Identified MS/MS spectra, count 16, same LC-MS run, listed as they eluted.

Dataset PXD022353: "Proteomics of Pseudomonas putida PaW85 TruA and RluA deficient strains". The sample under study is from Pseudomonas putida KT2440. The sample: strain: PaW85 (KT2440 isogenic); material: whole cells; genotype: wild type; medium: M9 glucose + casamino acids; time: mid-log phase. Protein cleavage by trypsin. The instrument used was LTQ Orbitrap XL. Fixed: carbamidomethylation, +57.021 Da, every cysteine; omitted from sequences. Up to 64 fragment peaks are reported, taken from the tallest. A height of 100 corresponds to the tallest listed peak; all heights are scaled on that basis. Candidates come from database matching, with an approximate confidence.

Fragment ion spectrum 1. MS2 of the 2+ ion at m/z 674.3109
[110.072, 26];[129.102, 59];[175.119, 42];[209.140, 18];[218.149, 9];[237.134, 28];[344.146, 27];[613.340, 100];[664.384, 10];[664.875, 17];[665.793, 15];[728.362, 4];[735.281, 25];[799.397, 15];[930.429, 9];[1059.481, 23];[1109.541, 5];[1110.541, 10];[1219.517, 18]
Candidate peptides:
1. KCEMADPAAAQR | 99%
Modifications: only the fixed ones
Organism: Pseudomonas putida
Stretches of unproven order: P7-Q11
Assignments:
* 175.119 = y1
* 613.340 = y6
* 665.793 = precursor-NH3++
* 728.362 = y7
* 735.281 = b6
* 799.397 = y8
* 930.429 = y9
* 1059.481 = y10
* 1219.517 = y11

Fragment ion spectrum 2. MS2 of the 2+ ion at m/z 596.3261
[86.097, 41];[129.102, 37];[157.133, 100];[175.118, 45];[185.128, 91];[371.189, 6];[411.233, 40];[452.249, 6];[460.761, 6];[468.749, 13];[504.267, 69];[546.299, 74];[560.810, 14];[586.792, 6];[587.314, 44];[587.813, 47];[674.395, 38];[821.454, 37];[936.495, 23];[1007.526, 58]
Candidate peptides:
1. ALADFKANSVR | 99%
Modifications: none
Organism: Pseudomonas putida
Stretches of unproven order: A7-V10
Assignments:
* 86.097 = immonium L/I
* 157.133 = a2
* 175.118 = y1
* 185.128 = b2
* 371.189 = b4
* 411.233 = y7++
* 468.749 = y8++
* 504.267 = y9++
* 546.299 = y5
* 560.810 = y10++
* 587.813 = precursor-NH3++
* 674.395 = y6
* 821.454 = y7
* 936.495 = y8
* 1007.526 = y9

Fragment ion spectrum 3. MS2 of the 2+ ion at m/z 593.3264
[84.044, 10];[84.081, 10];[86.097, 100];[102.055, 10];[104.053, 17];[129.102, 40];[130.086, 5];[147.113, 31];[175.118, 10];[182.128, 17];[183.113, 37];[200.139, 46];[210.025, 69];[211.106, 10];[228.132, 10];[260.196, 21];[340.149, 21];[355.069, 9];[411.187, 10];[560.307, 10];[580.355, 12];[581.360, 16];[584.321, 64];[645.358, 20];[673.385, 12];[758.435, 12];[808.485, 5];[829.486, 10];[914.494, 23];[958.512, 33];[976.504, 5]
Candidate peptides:
1. QVEALQQELK | 99%
Modifications: none
Organism: Pseudomonas putida
Stretches of unproven order: Q1-V2, Q6-E8
Assignments:
* 84.044 = immonium E-H2O
* 84.081 = immonium K-NH3
* 86.097 = immonium L/I
* 102.055 = immonium E
* 129.102 = y1-H2O
* 130.086 = y1-NH3
* 147.113 = y1
* 200.139 = a2
* 211.106 = b2-NH3
* 228.132 = b2
* 260.196 = y2
* 340.149 = b3-NH3
* 411.187 = b4-NH3
* 584.321 = precursor-H2O++
* 645.358 = y5
* 758.435 = y6
* 829.486 = y7
* 958.512 = y8

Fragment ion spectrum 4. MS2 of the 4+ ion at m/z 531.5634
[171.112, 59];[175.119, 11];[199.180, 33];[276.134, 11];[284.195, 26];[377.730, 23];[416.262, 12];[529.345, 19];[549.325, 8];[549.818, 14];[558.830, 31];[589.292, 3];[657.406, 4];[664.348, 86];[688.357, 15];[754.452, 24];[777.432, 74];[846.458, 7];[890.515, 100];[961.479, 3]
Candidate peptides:
1. ARKEVIVSSGAIASPQLLQR | 90%
Modifications: none
Organism: Pseudomonas putida
Stretches of unproven order: A1-A11, I12-S14, L18-Q19
Assignments:
* 175.119 = y1
* 377.730 = y6++
* 416.262 = y3
* 529.345 = y4
* 549.818 = b11++
* 657.406 = y5
* 754.452 = y6

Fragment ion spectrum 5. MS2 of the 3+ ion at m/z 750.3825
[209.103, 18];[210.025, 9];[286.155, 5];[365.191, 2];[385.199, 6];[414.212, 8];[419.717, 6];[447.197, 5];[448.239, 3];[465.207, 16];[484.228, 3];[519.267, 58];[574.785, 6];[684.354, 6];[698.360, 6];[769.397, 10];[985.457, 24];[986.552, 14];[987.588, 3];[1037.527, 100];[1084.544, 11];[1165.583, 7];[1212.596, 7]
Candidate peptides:
1. HAGVFSVASEVQPGAQHVAAMR | 90%
Modifications: none
Organism: Pseudomonas putida
Stretches of unproven order: H1-A2, G3-V4, F5-V7, S9-V11, P13-Q16, H17-R22
Assignments:
* 209.103 = b2
* 365.191 = b4
* 385.199 = b8++
* 419.717 = b9-H2O++
* 484.228 = b10-H2O++
* 519.267 = y10++
* 574.785 = y11-NH3++
* 684.354 = y6
* 698.360 = b7
* 769.397 = b8
* 1037.527 = y10
* 1084.544 = b11
* 1165.583 = y11
* 1212.596 = b12

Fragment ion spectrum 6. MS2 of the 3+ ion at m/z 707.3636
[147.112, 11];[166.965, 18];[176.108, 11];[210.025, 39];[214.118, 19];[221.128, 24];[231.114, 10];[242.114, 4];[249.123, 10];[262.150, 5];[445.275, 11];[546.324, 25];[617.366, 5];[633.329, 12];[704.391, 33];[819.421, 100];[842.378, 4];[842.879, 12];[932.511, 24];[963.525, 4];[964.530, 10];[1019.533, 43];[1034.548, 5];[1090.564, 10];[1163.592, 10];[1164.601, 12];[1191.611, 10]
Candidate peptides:
1. VNAQTGTTGVTASIDSATGQLK | 99%
Modifications: none
Organism: Pseudomonas putida
Stretches of unproven order: V1-N2, A3-V10, G19-L21
Assignments:
* 147.112 = y1
* 214.118 = b2
* 445.275 = y4
* 546.324 = y5
* 617.366 = y6
* 704.391 = y7
* 819.421 = y8
* 932.511 = y9
* 1019.533 = y10
* 1090.564 = y11
* 1191.611 = y12

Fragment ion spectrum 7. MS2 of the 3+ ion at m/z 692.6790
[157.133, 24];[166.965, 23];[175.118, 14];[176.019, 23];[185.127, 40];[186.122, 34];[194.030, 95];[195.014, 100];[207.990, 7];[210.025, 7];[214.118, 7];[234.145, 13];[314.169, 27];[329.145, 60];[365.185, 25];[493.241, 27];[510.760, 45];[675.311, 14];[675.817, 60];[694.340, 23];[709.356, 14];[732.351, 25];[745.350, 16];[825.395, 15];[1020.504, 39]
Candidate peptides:
1. LAELDALGGTDPVDGKGYER | 90%
Modifications: none
Organism: Pseudomonas putida
Stretches of unproven order: L1-A2, D5-A6, G8-D11, P12-D14, G15-E19
Assignments:
* 157.133 = a2
* 175.118 = y1
* 185.127 = b2
* 314.169 = b3
* 510.760 = y9++
* 675.817 = y13++
* 709.356 = y6
* 732.351 = y14++
* 825.395 = y16++
* 1020.504 = y9

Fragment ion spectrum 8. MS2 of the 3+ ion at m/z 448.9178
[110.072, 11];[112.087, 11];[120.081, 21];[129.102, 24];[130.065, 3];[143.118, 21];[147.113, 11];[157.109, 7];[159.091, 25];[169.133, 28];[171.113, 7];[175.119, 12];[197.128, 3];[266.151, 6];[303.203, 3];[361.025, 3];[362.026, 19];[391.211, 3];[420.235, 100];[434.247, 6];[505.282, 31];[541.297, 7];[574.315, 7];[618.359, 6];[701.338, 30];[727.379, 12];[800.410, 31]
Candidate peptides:
1. KPVSEWLAMGVK | 99%
Modifications: none
Organism: Pseudomonas putida
Stretches of unproven order: K1-E5, G10-V11
Assignments:
* 129.102 = y1-H2O
* 147.113 = y1
* 159.091 = immonium W
* 303.203 = y3
* 434.247 = y4
* 505.282 = y5
* 541.297 = b5
* 618.359 = y6
* 727.379 = b6

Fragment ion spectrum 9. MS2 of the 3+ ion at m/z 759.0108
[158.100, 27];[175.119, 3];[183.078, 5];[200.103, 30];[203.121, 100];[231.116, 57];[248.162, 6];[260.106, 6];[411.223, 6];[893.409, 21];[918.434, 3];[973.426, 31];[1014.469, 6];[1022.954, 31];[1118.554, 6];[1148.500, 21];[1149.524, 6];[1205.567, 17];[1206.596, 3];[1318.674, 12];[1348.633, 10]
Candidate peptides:
1. MVVCWGGHSISTEEYQYTK | 90%
Modifications: only the fixed ones
Organism: Pseudomonas putida
Stretches of unproven order: M1-V2, W5-H8, S9-I10, S11-Q16, T18-K19
Assignments:
* 203.121 = a2
* 231.116 = b2
* 248.162 = y2
* 260.106 = internal-VC
* 411.223 = y3
* 893.409 = y15++
* 973.426 = y16++
* 1022.954 = y17++
* 1148.500 = y9
* 1348.633 = y11

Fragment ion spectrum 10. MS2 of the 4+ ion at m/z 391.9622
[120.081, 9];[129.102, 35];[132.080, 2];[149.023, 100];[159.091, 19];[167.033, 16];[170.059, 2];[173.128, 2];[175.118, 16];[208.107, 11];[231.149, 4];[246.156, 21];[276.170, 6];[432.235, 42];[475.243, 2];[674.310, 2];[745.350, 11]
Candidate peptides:
1. KFPADKFDALWAR | 90%
Modifications: none
Organism: Pseudomonas putida
Stretches of unproven order: K1-F2, P3-D8, A9-L10
Assignments:
* 120.081 = immonium F
* 159.091 = immonium W
* 175.118 = y1
* 208.107 = y3-NH3++
* 246.156 = y2
* 276.170 = b2
* 432.235 = y3
* 475.243 = b8++
* 674.310 = internal-PADKFD

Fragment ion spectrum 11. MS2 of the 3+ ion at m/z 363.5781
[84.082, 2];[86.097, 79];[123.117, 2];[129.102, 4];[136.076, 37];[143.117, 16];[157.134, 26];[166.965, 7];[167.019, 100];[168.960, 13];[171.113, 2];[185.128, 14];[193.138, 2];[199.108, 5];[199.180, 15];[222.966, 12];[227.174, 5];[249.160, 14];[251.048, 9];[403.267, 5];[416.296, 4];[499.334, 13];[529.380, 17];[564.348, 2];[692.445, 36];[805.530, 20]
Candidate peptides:
1. VAILYLLRK | 99%
Modifications: none
Organism: Pseudomonas putida
Stretches of unproven order: V1-A2, L7-K9
Assignments:
* 84.082 = immonium K-NH3
* 86.097 = immonium L/I
* 129.102 = y1-H2O
* 136.076 = immonium Y
* 143.117 = a2
* 157.134 = internal-AI-CO
* 171.113 = b2
* 185.128 = internal-AI
* 199.180 = internal-IL-CO
* 227.174 = internal-IL
* 403.267 = y6++
* 416.296 = y3
* 529.380 = y4
* 692.445 = y5
* 805.530 = y6

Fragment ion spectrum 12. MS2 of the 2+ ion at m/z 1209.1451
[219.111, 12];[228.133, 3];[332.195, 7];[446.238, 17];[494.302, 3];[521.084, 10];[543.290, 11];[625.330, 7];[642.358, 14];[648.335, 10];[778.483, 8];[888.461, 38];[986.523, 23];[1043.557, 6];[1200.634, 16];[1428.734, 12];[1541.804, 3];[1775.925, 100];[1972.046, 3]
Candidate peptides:
1. AFINPVPHLSYVEGDKGVSFLK | 90%
Modifications: none
Organism: Pseudomonas putida
Stretches of unproven order: A1-F2, P7-H8, S10-D15, K16-V18, S19-K22
Assignments:
* 219.111 = b2
* 228.133 = internal-IN
* 332.195 = b3
* 446.238 = b4
* 494.302 = y4
* 543.290 = b5
* 625.330 = b6-NH3
* 642.358 = b6
* 778.483 = y7
* 888.461 = y16++
* 986.523 = y18++
* 1043.557 = y19++
* 1200.634 = precursor-NH3++
* 1428.734 = y13
* 1541.804 = y14
* 1775.925 = y16
* 1972.046 = y18

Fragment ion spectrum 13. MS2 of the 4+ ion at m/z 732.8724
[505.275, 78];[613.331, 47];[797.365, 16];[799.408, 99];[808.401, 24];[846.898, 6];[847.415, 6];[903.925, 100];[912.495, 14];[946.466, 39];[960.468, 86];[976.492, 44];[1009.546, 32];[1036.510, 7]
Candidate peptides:
1. LRDFFEIDSEFHGVGGLPIWHESIK | 90%
Modifications: none
Organism: Pseudomonas putida
Stretches of unproven order: L1-E6, I7-D8, S9-G13, H21-K25
Assignments:
* 505.275 = y8++
* 613.331 = y5
* 797.365 = b13++
* 799.408 = y6
* 808.401 = b6
* 846.898 = b14++
* 903.925 = b16++
* 912.495 = y7
* 960.468 = b17++
* 1009.546 = y8
* 1036.510 = b8

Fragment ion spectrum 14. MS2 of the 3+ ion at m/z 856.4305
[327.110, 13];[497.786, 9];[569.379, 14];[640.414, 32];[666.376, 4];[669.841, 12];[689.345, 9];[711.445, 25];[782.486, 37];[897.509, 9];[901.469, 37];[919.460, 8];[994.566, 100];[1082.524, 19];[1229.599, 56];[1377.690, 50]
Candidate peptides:
1. LTASYVHFYFPSCPDAAAALLRP | 90%
Modifications: only the fixed ones
Organism: Pseudomonas putida
Stretches of unproven order: L1-F8, P11-C13, A19-P23
Assignments:
* 497.786 = y10++
* 569.379 = y5
* 640.414 = y6
* 669.841 = y13++
* 711.445 = y7
* 782.486 = y8
* 897.509 = y9
* 901.469 = b8-H2O
* 919.460 = b8
* 994.566 = y10
* 1082.524 = b9
* 1229.599 = b10

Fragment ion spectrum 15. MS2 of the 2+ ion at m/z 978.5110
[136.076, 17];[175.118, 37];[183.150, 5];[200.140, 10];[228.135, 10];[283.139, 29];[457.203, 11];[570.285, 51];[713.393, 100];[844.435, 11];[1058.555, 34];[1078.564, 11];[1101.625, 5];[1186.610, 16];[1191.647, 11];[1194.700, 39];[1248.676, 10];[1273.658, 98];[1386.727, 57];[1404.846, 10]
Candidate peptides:
1. NIDNILSQTLMPELAQR | 99%
Modifications: none
Organism: Pseudomonas putida
Stretches of unproven order: N1-I2, D3-N4, T9-L10, P12-Q16
Assignments:
* 175.118 = y1
* 200.140 = a2
* 228.135 = b2
* 457.203 = b4
* 570.285 = b5
* 713.393 = y6
* 844.435 = y7
* 1058.555 = y9
* 1186.610 = y10
* 1273.658 = y11
* 1386.727 = y12

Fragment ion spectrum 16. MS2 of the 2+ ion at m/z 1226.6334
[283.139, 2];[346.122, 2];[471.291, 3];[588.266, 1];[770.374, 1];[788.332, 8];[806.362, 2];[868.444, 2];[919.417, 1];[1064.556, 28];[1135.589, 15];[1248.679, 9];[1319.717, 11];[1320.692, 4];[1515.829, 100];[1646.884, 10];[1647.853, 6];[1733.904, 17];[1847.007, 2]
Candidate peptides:
1. LFDETLSMPVALAPVGLTGMYAR | 90%
Modifications: none
Organism: Pseudomonas putida
Stretches of unproven order: L1-T5, P9-V10, P14-V15, G16-R23
Assignments:
* 346.122 = internal-DET
* 588.266 = b5-H2O
* 868.444 = y8
* 919.417 = b8-H2O
* 1064.556 = y10
* 1135.589 = y11
* 1248.679 = y12
* 1319.717 = y13
* 1515.829 = y15
* 1646.884 = y16
* 1733.904 = y17
* 1847.007 = y18